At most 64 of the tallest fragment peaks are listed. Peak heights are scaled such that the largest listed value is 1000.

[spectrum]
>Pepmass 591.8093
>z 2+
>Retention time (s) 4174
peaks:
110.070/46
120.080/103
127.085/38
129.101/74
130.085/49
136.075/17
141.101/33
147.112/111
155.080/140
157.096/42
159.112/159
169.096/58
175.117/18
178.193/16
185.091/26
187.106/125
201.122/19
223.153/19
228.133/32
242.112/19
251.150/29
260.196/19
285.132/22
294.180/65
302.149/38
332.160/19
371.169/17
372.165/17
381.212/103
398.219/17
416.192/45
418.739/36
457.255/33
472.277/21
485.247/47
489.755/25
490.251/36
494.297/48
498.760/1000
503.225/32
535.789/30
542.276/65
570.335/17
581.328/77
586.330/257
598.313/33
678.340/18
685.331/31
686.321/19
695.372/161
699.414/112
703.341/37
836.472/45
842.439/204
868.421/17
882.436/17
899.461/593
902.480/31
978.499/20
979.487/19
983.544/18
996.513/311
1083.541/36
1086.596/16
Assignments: 147.112 y1 | 294.180 y2 | 381.212 y3 | 494.297 y4 | 581.328 y5 | 695.372 y6 | 842.439 y7 | 899.461 y8 | 996.513 y9 | 498.760 y9²⁺ | 1083.541 y10 | 542.276 y10²⁺ | 187.106 b2 | 129.101 y1-H2O | 130.085 y1-NH3 | 678.340 y6-NH3 | 882.436 y8-NH3 | 978.499 y9-H2O | 979.487 y9-NH3 | 489.755 y9-H2O²⁺ | 490.251 y9-NH3²⁺ | 169.096 b2-H2O | 159.112 a2 | 127.085 int(PG-CO) | 155.080 int(PG) | 157.096 int(SP-CO) | 185.091 int(SP) | 201.122 int(SL) | 242.112 int(SPG) | 302.149 int(PGF) | 416.192 int(PGFN) | 503.225 int(PGFNS) | 120.080 imm F
Possible sequences: {"VSPGFNSLSFK": "99%"}
Elemental formula: C55H83N13O16 | Cleavages seen: 10 of 10 | Organism: Homo sapiens | Observed mass: 1181.604 Da

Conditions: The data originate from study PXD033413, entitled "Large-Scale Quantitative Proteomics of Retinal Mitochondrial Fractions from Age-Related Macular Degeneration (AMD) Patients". Derived from Homo sapiens. Experimental condition: material: retinal pigment epithelium, organelle-enriched fraction; clinical group: no AMD (Minnesota Grading System stage 1). The proteins had been digested by trypsin. What were the spectra measured on? Orbitrap Fusion Lumos.